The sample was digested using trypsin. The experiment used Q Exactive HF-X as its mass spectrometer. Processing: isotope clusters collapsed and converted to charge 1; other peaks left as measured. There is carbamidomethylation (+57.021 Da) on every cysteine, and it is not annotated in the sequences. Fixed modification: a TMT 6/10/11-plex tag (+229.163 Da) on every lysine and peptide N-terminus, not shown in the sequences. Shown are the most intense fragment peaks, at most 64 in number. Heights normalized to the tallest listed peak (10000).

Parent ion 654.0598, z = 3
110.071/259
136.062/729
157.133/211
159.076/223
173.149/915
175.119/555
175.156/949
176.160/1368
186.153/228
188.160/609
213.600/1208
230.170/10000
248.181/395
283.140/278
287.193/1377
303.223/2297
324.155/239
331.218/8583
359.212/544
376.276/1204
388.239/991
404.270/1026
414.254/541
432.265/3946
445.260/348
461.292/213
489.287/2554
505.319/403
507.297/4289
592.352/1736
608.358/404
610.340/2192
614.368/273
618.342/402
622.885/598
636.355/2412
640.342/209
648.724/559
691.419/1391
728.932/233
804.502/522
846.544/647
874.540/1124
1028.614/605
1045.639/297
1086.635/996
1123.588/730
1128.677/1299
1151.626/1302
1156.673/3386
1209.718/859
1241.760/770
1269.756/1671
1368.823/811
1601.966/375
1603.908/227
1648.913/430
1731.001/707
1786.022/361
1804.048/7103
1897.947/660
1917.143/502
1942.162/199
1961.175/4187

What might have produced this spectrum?
EGKTPGQIVSEK (confident)

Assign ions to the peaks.
cleaved tag	230.17
int PGQ	283.14
a1	331.22
b1	359.21
y1	376.28
a2	388.24
y2	505.32
y3	592.35
y4	691.42
y5	804.50
a4	846.54
b4	874.54
b6	1028.61
y8	1086.64
a7	1128.68
b7	1156.67
a8	1241.76
b8	1269.76
b9	1368.82
y11	1601.97